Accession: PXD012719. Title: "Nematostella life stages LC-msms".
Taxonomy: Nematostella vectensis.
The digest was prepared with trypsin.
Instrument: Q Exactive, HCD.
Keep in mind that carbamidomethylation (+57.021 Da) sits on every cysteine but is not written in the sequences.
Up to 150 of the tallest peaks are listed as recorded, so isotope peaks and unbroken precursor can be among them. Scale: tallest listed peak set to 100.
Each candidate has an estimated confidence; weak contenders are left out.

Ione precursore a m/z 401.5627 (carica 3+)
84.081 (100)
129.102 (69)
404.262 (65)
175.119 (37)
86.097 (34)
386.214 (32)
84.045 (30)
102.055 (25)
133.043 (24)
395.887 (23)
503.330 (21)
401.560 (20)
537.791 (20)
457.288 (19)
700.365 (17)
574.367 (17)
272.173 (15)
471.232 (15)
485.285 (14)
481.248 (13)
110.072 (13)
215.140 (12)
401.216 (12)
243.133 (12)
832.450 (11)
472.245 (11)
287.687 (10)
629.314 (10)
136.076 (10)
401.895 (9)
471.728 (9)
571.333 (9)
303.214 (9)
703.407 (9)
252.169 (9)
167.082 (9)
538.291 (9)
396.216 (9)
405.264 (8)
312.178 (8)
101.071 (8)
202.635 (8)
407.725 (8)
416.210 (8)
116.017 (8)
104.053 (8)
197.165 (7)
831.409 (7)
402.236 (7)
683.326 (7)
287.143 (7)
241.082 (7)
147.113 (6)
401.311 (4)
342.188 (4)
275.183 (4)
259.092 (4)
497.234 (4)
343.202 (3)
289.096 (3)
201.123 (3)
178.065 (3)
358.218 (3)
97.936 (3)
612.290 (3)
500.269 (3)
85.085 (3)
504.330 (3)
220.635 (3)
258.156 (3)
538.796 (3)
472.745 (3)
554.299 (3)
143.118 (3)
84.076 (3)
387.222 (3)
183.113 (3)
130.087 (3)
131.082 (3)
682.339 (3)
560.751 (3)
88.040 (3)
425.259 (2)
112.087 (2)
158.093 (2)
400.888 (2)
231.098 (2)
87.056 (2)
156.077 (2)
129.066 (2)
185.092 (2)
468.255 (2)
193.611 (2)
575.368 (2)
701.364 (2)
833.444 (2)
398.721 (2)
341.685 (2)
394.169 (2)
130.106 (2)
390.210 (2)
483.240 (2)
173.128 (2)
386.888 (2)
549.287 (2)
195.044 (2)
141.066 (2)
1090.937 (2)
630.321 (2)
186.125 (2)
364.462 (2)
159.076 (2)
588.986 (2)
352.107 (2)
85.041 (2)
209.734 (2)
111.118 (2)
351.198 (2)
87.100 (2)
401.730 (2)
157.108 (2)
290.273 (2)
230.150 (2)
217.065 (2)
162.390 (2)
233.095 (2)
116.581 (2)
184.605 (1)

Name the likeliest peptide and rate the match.
KLEEEAVTKR
Est. probability: 0.99

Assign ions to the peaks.
84.045 imm E-H2O, 84.081 imm K-NH3, 85.085 imm K-NH3 M+1, 86.097 imm L/I, 87.100 imm L/I M+1, 102.055 imm E, 112.087 imm R-NH3, 157.108 y1-H2O, 158.093 y1-NH3, 175.119 y1, 202.635 y3++, 252.169 y4++, 287.687 y5++, 303.214 y2, 343.202 y6-H2O++, 395.887 p-NH3+++, 401.560 p+++, 401.895 p+++ M+1, 404.262 y3, 405.264 y3 M+1, 407.725 y7-H2O++, 472.245 y8-H2O++, 472.745 y8-H2O++ M+1, 481.248 y8++, 483.240 b4-NH3, 500.269 b4, 503.330 y4, 504.330 y4 M+1, 537.791 y9++, 538.291 y9++ M+1, 538.796 y9++ M+2, 574.367 y5, 575.368 y5 M+1, 612.290 b5-NH3, 629.314 b5, 630.321 b5 M+1, 682.339 b6-H2O, 683.326 b6-NH3, 703.407 y6, 832.450 y7

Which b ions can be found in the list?
b4 and b5.

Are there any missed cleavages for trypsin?
The sequence shows 2: after K1 and K9.

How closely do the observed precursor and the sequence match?
We calculate m/z 401.5628, so the error is -0.3 ppm.